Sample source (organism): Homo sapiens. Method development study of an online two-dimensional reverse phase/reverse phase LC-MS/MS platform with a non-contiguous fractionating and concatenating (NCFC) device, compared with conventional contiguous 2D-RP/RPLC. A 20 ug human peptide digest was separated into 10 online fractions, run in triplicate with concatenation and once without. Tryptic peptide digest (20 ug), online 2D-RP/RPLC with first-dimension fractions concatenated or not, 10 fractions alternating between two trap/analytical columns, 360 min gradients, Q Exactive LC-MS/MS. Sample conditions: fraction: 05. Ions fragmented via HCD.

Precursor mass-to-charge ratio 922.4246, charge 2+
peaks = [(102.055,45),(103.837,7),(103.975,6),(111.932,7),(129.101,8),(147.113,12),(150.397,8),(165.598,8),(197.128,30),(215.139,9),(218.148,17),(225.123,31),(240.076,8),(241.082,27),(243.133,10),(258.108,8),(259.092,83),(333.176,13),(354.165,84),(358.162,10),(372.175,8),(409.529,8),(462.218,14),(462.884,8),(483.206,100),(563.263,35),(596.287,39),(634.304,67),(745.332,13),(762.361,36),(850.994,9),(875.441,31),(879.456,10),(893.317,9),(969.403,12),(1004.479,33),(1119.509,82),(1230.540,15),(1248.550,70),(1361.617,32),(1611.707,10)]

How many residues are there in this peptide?
The peptide is 16 residues long.

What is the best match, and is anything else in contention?
(-17.03)-QLEELEDELQATEDAK
Probability correct: 0.99

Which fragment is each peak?
147.113: y1
218.148: y2
333.176: y3
462.218: y4
563.263: y5
634.304: y6
762.361: y7
875.441: y8
1004.479: y9
1119.509: y10
1248.550: y11
1361.617: y12
225.123: b2
354.165: b3
483.206: b4
596.287: b5
969.403: b8
129.101: y1-H2O
745.332: y7-NH3
1230.540: y11-H2O
197.128: a2
215.139: int(LE-CO)
241.082: int(EE-H2O)
243.133: int(LE)
259.092: int(EE)
372.175: int(LEE)
102.055: E immonium

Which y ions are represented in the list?
y1, y2, y3, y4, y5, y6, y7, y8, y9, y10, y11 and y12.

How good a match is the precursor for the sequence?
theoretical_mz=922.4258; error=-1.3 ppm.

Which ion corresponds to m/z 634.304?
That peak, m/z 634.304, is y6: the last 6 residues (ATEDAK), charge 1+.

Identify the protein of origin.
Myosin-10 (MYH10, P35580), residues 1547 to 1562; number of other genes with the same peptide: 2.